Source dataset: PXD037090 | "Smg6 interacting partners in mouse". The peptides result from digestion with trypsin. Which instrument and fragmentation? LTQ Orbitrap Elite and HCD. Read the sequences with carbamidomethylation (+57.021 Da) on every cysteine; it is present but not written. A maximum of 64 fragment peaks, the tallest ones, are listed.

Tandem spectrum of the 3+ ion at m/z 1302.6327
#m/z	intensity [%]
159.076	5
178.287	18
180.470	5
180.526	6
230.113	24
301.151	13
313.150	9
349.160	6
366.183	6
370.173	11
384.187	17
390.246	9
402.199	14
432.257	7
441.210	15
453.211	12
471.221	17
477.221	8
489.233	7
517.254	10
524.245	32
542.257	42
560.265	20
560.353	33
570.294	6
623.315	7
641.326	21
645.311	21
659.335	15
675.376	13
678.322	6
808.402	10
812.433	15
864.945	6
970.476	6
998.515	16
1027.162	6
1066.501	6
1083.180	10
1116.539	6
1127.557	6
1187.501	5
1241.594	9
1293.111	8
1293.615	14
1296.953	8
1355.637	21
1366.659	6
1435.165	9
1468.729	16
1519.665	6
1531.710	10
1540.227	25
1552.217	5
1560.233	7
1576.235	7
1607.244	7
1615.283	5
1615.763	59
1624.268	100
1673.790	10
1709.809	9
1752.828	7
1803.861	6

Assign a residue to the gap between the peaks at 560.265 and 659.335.
Measured gap 99.070 versus residue mass 99.068: a match to valine (V).

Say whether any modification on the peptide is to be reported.
No.

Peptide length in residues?
Length: 35 residues.

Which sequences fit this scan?
SAAATSAVPAPNHQPEVFCNQIFINNEWHDAVSRK [high]

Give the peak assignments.
159.076 [b2]; 230.113 [b3]; 301.151 [b4]; 349.160 [internal PNH]; 384.187 [b5-18]; 390.246 [y3]; 402.199 [b5]; 471.221 [b6-18]; 477.221 [internal PNHQ]; 489.233 [b6]; 517.254 [internal PAPNH]; 542.257 [b7-18]; 560.265 [b7]; 560.353 [y5]; 641.326 [b8-18]; 645.311 [internal PAPNHQ]; 659.335 [b8]; 675.376 [y6]; 678.322 [y11^2]; 808.402 [y13^2]; 812.433 [y7]; 864.945 [y14^2]; 998.515 [y8]; 1127.557 [y9]; 1241.594 [y10]; 1293.111 [y21-18^2]; 1293.615 [y21-17^2]; 1296.953 [precursor-17^3]; 1355.637 [y11]; 1468.729 [y12]; 1531.710 [y25-17^2]; 1540.227 [y25^2]; 1607.244 [b29-18^2]; 1615.283 [y27-18^2]; 1615.763 [y27-17^2]; 1624.268 [y27^2]; 1673.790 [b30^2]; 1752.828 [y30^2]

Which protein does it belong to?
Aldehyde dehydrogenase, mitochondrial (Aldh2, P47738), residues 20 to 54.